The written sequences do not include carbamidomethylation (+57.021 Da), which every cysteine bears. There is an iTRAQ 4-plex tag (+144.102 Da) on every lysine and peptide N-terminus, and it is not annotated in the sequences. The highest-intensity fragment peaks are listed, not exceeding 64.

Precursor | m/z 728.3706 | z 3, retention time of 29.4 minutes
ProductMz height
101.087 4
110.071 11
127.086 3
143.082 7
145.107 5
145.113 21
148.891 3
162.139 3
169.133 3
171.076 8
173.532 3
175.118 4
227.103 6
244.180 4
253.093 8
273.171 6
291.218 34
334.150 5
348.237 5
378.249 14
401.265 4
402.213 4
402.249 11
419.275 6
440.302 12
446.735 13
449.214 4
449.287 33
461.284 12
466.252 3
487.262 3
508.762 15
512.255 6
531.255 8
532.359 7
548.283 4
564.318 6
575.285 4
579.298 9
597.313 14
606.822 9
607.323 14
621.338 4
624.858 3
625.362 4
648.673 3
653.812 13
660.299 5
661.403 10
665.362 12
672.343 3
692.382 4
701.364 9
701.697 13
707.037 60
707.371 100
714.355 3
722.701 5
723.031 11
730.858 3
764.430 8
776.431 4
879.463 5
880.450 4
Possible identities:
  QEEEM[+15.9949]QAKEDELQK | 0.90
Formula: C82[13C]9H151N22[15N]3O34S; Calculated monoisotopic mass: 2182.0789 Da; Error: +5.1 ppm; Bonds covered: 10 of 13; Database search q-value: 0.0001; Protein's organism: Homo sapiens; Measured neutral mass: 2182.090 Da
Interpreted peaks: b1 (273.171), y1 (291.218), y2-H2O (401.265), b2 (402.213), y2-NH3 (402.249), y2 (419.275), b3 (531.255), y3 (532.359), y8²⁺ (624.858), y8²⁺ 13C (625.362), b4 (660.299), y4 (661.403), prec-CH4SO³⁺ (707.037), prec-CH4SO³⁺ 13C (707.371), prec-NH3³⁺ (722.701), prec-NH3³⁺ 13C (723.031), y5 (776.431)

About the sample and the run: Organism of origin: Homo sapiens. Conditions of this sample: material: brain vessel tissue; groups in itraq mix: control and three intracranial aneurysm subgroups (pooled). Digestion of the proteins employed trypsin. These are HCD spectra acquired on LTQ Orbitrap.